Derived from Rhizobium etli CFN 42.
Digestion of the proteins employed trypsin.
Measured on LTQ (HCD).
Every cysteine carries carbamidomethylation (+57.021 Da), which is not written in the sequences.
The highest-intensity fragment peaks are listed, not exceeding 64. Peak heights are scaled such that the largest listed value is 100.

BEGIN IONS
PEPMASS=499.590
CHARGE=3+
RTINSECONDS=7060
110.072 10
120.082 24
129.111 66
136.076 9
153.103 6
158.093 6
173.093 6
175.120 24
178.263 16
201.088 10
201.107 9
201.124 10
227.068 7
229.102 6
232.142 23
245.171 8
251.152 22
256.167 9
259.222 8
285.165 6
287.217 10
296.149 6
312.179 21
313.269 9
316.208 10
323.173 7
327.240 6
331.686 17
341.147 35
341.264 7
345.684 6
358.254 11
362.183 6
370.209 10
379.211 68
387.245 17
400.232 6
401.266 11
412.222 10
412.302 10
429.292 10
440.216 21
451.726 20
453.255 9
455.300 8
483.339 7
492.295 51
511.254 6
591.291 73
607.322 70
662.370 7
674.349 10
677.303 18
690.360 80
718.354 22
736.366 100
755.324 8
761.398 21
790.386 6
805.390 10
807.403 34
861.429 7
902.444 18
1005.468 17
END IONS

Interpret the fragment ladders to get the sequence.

With m/z 499.590 and charge 3+, the precursor has a neutral mass of 1495.748 Da.

From a start of water plus a proton (19.018), the y ions read from the C-terminal end:
y1 175.120: +156.102 = R
y2 232.142: +57.022 = G
y3 379.211: +147.069 = F
y4 492.295: +113.084 = L/I
y5 607.322: +115.027 = D
y6 736.366: +129.044 = E
y7 807.403: +71.037 = A
From the last y ion up to MH+: 689.35 = an open gap

b-ion ladder, read starting at the N-terminus, from a single proton (1.007):
b2 251.152: +250.145 = a gap that fits H + L/I (order open)
b? 591.291: +340.139 = an open gap
b? 690.360: +99.069 = V
b? 761.398: +71.038 = A
b? 1005.468: +244.070 = a gap that fits D + E, or M(+15.99) + P (order open)

From these steps alone: <250.145><340.139>VAEDLFGR. Mass does not tell L from I, so L stands for either.

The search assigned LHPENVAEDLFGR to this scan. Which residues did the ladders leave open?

LH accounts for the 250.145 gap (calc. 250.143).
PEN accounts for the 340.139 gap (calc. 340.138).
Whole peptide: calculated 1495.742 Da, measured 1495.748.

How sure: 99%
Ions assigned: 110.07 is imm(H), 120.08 is imm(F), 158.09 is y1-NH3, 173.09 is internal-AE-CO, 175.12 is y1, 201.09 is internal-AE, 232.14 is y2, 251.15 is b2, 296.15 is b5++, 341.15 is internal-PEN, 345.68 is b6++, 362.18 is y3-NH3, 379.21 is y3, 440.22 is internal-PENV, 492.30 is y4, 511.25 is internal-PENVA, 591.29 is b5, 607.32 is y5, 662.37 is a6, 690.36 is b6, 718.35 is y6-H2O, 736.37 is y6, 761.40 is b7, 807.40 is y7, 1005.47 is b9